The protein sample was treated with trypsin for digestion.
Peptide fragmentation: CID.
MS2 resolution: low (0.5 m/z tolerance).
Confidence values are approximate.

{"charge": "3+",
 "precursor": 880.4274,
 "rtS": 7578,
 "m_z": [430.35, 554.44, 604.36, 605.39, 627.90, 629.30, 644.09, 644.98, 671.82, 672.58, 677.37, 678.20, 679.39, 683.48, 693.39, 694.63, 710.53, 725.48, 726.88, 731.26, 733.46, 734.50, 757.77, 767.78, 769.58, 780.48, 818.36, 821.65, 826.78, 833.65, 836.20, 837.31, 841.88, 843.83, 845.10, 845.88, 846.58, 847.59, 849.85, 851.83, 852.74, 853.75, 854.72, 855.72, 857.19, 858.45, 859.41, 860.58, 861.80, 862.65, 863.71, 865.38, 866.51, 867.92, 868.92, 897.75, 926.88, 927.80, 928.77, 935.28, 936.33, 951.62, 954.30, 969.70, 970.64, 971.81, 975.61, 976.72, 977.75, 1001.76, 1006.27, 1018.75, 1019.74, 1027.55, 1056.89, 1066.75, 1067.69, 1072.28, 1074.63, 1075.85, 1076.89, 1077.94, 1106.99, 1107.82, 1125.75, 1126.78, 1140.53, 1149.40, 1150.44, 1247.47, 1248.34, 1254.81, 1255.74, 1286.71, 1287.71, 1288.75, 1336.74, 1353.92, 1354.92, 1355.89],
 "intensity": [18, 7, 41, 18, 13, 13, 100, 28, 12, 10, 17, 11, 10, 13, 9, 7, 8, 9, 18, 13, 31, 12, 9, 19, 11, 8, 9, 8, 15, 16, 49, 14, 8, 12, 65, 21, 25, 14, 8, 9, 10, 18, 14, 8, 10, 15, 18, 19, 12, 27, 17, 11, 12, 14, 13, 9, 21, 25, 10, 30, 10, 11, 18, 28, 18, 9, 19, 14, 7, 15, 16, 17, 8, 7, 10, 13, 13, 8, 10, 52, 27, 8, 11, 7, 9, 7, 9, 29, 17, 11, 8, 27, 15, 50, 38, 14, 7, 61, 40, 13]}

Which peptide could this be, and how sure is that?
{"LEGDLTGPSVGVEVPDVELEC(+71.04)PDAK": "90%"}

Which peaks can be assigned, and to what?
430.35: y4; 554.44: b12-H2O++; 604.36: y5; 605.39: y5 isotope; 627.90: b13++; 644.09: y11++; 733.46: y6; 734.50: y6 isotope; 836.20: y15++; 846.58: y7; 847.59: y7 isotope; 897.75: b18++; 951.62: b10-H2O; 954.30: b19++; 969.70: b10; 970.64: b10 isotope; 975.61: y8; 976.72: y8 isotope; 1006.27: y19++; 1018.75: b20++; 1056.89: y20++; 1074.63: y9; 1125.75: b12; 1126.78: b12 isotope; 1247.47: b24++; 1254.81: b13; 1255.74: b13 isotope; 1286.71: y11; 1287.71: y11 isotope; 1353.92: b14; 1354.92: b14 isotope

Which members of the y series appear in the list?
y4, y5, y6, y7, y8, y9, y11, y15, y19 and y20.

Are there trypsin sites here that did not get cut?
No.

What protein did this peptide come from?
Neuroblast differentiation-associated protein AHNAK (AHNAK, Q09666), residues 1880 to 1904.

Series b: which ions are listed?
b10, b12, b13, b14, b18, b19, b20 and b24.